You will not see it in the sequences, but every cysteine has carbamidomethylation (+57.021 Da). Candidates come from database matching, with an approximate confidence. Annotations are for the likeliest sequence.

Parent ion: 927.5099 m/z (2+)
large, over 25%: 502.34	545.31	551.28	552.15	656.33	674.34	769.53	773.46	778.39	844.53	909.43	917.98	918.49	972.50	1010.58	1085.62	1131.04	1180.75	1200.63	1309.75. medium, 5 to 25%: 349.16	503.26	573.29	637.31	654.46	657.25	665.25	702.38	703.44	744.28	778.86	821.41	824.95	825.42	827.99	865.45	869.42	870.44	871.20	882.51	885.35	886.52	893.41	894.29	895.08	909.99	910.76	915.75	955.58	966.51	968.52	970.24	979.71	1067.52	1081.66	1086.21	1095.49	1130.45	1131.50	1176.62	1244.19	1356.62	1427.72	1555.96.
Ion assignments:
349.16 → y3
545.31 → y5
654.46 → b6
656.33 → y6-H2O
657.25 → y6-H2O isotope
674.34 → y6
769.53 → b7
773.46 → y7
821.41 → y15++
844.53 → y8
865.45 → b8-NH3
882.51 → b8
918.49 → parent-H2O++
972.50 → y9
1010.58 → b9
1081.66 → b10
1085.62 → y10
1180.75 → b11
1200.63 → y11
1309.75 → b12
1427.72 → y13
Possible peptides:
  LVLTNIDIQAVEPVDSK | firm
Modifications: none; Chemical formula: C82H140N20O28; Intensity explained: 56%; Backbone bonds with an ion: 10 of 16; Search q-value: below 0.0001; Protein: Major vault protein (AB1Y20_020887, A0AB34JZD3); Organism: Prymnesium parvum; Observed mass: 1853.005 Da; Order not shown by the fragments: L1-V2, L3-T4, N5-I6, P13-V14, D15-K17

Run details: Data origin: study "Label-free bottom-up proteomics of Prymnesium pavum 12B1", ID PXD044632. Species of origin: Prymnesium parvum. Sample conditions: strain: 12B1; material: lyophilized cell pellet; extract: tryptic peptides (urea/SDS lysate). Proteolytic enzyme: trypsin. The instrument in this experiment was Orbitrap Fusion; ions were fragmented by CID. Low-resolution MS/MS; allow 0.5 m/z on fragment masses.